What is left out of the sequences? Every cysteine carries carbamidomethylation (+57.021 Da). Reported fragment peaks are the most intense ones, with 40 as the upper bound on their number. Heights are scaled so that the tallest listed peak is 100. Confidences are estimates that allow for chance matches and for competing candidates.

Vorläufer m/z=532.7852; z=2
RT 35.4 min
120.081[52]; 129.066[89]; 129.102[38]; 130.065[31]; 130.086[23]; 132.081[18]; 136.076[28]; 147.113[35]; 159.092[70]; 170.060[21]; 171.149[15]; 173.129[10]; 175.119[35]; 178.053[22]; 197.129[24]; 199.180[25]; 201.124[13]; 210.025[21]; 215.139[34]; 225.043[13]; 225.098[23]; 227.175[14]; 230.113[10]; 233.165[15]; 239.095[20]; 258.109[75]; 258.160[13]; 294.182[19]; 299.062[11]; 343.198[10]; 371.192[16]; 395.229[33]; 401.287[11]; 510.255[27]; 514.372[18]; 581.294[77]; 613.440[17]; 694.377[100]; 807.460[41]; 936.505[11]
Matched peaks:
147.113 → y1
294.182 → y2
395.229 → y3
510.255 → y4
581.294 → y5
694.377 → y6
807.460 → y7
936.505 → y8
129.066 → b2
258.109 → b3
371.192 → b4
129.102 → y1-H2O
130.086 → y1-NH3
230.113 → a3
343.198 → a4
199.180 → int. IL-CO
227.175 → int. IL
120.081 → Imm-F
Candidate sequences:
  GAEILADTFK | very strong, 99%
Mods: none; Chemical formula: C48H77N11O16; Mass error: +0.8 ppm; Bond coverage: 8 of 9; Organism: Homo sapiens

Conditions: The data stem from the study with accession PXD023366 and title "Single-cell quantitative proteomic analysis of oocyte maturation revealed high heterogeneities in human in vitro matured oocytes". The biological material was derived from Homo sapiens. The sample: material: oocyte (single cell); time: metaphase II; treatment: in vitro maturation. Protease used: trypsin. Instrument: Q Exactive HF, HCD.